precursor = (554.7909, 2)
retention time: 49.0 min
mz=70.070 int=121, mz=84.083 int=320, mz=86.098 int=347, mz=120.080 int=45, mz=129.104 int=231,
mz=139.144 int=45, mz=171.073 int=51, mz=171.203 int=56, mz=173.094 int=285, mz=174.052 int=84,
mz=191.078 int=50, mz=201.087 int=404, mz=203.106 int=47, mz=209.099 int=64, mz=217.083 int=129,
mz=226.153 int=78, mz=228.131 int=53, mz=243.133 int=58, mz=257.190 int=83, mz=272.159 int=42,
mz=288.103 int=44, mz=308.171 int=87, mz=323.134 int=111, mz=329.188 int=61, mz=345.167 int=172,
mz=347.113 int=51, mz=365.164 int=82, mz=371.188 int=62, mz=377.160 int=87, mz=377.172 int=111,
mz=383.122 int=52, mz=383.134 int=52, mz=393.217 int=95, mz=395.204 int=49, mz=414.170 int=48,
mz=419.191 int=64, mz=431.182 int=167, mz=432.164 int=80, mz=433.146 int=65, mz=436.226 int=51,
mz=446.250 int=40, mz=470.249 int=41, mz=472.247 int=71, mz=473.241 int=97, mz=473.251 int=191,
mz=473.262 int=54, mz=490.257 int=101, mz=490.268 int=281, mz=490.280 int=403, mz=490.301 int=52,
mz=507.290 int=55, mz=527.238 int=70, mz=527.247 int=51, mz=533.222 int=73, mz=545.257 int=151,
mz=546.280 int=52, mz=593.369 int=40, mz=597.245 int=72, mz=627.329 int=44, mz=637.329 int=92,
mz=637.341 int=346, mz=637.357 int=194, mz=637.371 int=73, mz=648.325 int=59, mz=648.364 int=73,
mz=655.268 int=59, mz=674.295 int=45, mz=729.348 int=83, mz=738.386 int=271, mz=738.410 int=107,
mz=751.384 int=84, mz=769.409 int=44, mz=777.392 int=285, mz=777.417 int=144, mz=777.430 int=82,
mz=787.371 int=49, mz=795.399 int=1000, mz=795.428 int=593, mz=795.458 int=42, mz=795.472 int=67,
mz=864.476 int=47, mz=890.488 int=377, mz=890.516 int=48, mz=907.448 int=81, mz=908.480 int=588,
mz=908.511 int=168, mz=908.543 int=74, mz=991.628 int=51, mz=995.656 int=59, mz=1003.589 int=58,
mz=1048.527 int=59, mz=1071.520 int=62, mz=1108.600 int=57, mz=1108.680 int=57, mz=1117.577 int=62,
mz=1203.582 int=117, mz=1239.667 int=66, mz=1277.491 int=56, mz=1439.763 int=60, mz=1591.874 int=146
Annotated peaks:
393.217  y3
490.280  y4
637.341  y5
738.386  y6
795.428  y7
908.511  y8
201.087  b2
371.188  b4
472.247  b5
473.251  y4-NH3
777.392  y7-H2O
890.488  y8-H2O
173.094  a2
546.280  precursor-NH3++
272.159  internal-LGT
86.098  Imm-L/I
120.080  Imm-F
Top candidate: AELGTFPRAF
P(correct): 99%
Competing matches: -
Mass error: -3.6 ppm; Matched intensity: 33%; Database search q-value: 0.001; From protein: Biogenesis of lysosome-related organelles complex 1 subunit 4 (BLOC1S4, Q9NUP1); Residues: 161-170; Protein's organism: Homo sapiens; Neutral mass: 1107.567 Da; Residues whose order the peaks leave open: A1-E2, R8-F10

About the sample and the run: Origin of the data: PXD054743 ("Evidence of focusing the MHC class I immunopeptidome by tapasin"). Organism of origin: Homo sapiens. Sample details: strain: LCL 721.220; material: B-lymphoblast cell line; genotype: HLA-B*44:02 with tapasin; extract: MHC class I immunoaffinity purified peptides, acid eluted; fraction: 2. Undigested sample; no protease applied. The data come from TripleTOF 5600.